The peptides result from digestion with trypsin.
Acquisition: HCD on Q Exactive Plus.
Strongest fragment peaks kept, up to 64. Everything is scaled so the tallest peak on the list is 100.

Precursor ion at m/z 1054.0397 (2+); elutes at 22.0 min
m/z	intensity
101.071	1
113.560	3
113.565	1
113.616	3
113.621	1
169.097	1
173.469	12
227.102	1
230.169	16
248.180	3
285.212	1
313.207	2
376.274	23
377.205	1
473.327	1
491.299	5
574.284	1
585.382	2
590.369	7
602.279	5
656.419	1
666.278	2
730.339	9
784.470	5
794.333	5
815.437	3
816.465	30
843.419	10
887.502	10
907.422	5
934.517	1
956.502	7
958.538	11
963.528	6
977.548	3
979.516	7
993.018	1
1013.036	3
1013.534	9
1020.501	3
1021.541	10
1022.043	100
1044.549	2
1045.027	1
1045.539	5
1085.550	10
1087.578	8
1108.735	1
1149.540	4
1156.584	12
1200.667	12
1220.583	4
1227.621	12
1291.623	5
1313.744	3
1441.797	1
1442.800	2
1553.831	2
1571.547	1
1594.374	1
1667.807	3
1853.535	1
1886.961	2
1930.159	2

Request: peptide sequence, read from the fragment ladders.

At charge 2+, a precursor m/z of 1054.0397 gives a neutral mass of 2106.065 Da.

y series, read from the C-terminus, starting from water plus a proton (19.018):
y1 376.274: +357.256 = K(+229.16)
y2 491.299: +115.025 = D
y3 590.369: +99.070 = V
y5 816.465: +226.096 = possibly E + P (order not shown)
y6 887.502: +71.037 = A
y7 958.538: +71.036 = A
y8 1087.578: +129.040 = E
y9 1200.667: +113.089 = L/I
y10 1313.744: +113.077 = L/I
y11 1441.797: +128.053 = Q
From the final y ion to the full peptide (MH+): 665.28 = a stretch that the mass alone does not identify

b series, read from the N-terminus, beginning at a proton (1.007):
b1 377.205: +376.198 = M(+15.99) with the terminal +229.16
b3 666.278: +289.073 = possibly C(+57.02) + E (order not shown)
b4 794.333: +128.055 = Q
b5 907.422: +113.089 = L/I
b6 1020.501: +113.079 = L/I
b7 1149.540: +129.039 = E
b8 1220.583: +71.043 = A
b9 1291.623: +71.040 = A

Result: [TMT6plex]-M[Oxidation][289.073 Da]QLLEAA[226.096 Da]VDK[TMT6plex], incomplete where a mass is shown. Read L as L or I.

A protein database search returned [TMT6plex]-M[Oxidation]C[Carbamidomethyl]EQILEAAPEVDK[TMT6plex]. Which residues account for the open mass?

289.073: C[Carbamidomethyl]E, 289.073 by calculation
226.096: PE, 226.095 by calculation
The peptide's calculated mass is 2106.074 Da.

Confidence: near certain, 99%
Labelled peaks: 376.27 (y1), 491.30 (y2), 590.37 (y3), 816.47 (y5), 887.50 (y6), 958.54 (y7), 1087.58 (y8), 1200.67 (y9), 1313.74 (y10), 1441.80 (y11), 377.21 (b1), 666.28 (b3), 794.33 (b4), 907.42 (b5), 1020.50 (b6), 1149.54 (b7), 1220.58 (b8), 1291.62 (b9), 1553.83 (y12-NH3), 602.28 (b3-CH4SO), 730.34 (b4-CH4SO), 843.42 (b5-CH4SO), 956.50 (b6-CH4SO), 1085.55 (b7-CH4SO), 1156.58 (b8-CH4SO), 1227.62 (b9-CH4SO), 1667.81 (b13-CH4SO), 1022.04 (parent-CH4SO^2), 1045.03 (parent-H2O^2), 1045.54 (parent-NH3^2), 101.07 (Q immonium), 230.17 (intact tag), 1442.80 (y11 iso1)